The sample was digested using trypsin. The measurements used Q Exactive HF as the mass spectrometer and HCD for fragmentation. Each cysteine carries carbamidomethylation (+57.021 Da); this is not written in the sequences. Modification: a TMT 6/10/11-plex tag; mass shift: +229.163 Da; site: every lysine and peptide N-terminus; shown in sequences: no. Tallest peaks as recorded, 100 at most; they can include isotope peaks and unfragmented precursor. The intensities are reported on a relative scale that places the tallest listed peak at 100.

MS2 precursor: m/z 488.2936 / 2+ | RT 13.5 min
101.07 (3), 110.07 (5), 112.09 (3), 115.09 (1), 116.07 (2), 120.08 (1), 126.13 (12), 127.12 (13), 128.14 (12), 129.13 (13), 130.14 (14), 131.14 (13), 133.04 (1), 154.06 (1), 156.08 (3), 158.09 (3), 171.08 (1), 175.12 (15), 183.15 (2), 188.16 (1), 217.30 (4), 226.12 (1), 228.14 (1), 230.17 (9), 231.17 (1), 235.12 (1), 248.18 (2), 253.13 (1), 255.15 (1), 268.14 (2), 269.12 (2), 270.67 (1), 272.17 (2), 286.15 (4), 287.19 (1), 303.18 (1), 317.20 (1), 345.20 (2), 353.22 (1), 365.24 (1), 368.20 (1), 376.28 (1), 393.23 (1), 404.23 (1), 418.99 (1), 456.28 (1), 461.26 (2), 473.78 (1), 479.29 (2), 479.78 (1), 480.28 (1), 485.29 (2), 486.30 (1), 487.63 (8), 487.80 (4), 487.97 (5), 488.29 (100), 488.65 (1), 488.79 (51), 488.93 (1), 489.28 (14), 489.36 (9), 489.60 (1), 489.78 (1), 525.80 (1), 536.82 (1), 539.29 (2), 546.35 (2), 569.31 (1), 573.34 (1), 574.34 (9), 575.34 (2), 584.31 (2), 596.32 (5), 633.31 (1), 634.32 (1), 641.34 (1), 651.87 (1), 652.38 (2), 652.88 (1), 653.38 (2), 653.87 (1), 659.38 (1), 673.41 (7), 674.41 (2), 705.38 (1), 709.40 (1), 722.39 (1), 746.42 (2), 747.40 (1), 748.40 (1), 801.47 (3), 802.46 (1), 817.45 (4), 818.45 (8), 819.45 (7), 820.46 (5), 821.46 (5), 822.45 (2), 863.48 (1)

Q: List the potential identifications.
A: SSGLVQR - 99%

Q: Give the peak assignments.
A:
precursor++ 488.29
y1 175.12
reporter 130.14
reporter 129.13
reporter 127.12
reporter 131.14
reporter 128.14
reporter 126.13
b4 574.34
cleaved tag 230.17
b5 673.41
y2-NH3 286.15
y1-NH3 158.09
b6 801.47
immonium Q 101.07
immonium R-NH3 112.09
precursor-H2O++ 479.29
b4 13C 575.34
b3 461.26
b5 13C 674.41
a4 546.35
y6 659.38
b1 317.20
cleaved tag 13C 231.17
y2 303.18
b2 404.23